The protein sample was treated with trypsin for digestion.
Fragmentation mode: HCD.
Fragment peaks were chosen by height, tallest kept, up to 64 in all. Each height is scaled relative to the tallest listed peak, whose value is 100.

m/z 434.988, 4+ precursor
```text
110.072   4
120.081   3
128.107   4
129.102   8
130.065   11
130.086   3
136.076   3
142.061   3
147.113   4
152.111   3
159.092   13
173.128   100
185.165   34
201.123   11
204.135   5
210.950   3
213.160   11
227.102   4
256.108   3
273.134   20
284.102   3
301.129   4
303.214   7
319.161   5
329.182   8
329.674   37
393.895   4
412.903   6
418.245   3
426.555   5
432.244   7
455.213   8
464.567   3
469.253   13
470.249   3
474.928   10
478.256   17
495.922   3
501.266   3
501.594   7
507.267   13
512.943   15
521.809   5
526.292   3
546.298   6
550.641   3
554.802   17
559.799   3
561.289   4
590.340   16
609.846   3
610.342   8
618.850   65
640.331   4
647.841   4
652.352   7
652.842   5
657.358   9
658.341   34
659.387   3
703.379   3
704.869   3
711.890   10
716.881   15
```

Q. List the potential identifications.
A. SLNWGHRVQLQDRK (99%)

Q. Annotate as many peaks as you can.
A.
147.113	y1+ +K
303.214	y2+ +R
152.111	y2++
418.245	y3+ +D
546.298	y4+ +Q
659.387	y5+ +L
521.809	y8++ +RVQ
590.340	y9++ +H
393.895	y9+++
618.850	y10++ +G
412.903	y10+++
711.890	y11++ +W
474.928	y11+++
512.943	y12+++ +N
550.641	y13+++ +L
201.123	b2+ +SL
129.102	y1-H2O+
130.086	y1-NH3+
609.846	y10-H2O++
610.342	y10-NH3++
703.379	y11-NH3++
173.128	a2+
273.134	int(NW-CO)
301.129	int(NW)
110.072	Imm-H
159.092	Imm-W

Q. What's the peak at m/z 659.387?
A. m/z 659.387: y5+, the last 5 residues (LQDRK), charge 1+.

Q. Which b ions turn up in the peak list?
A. b2.

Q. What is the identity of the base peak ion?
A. Identity of m/z 173.128: a2+ - the first 2 residues (SL), charge 1+, minus CO.

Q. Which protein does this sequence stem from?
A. Thioredoxin reductase 2, mitochondrial (TXNRD2, Q9NNW7), residues 138 to 151.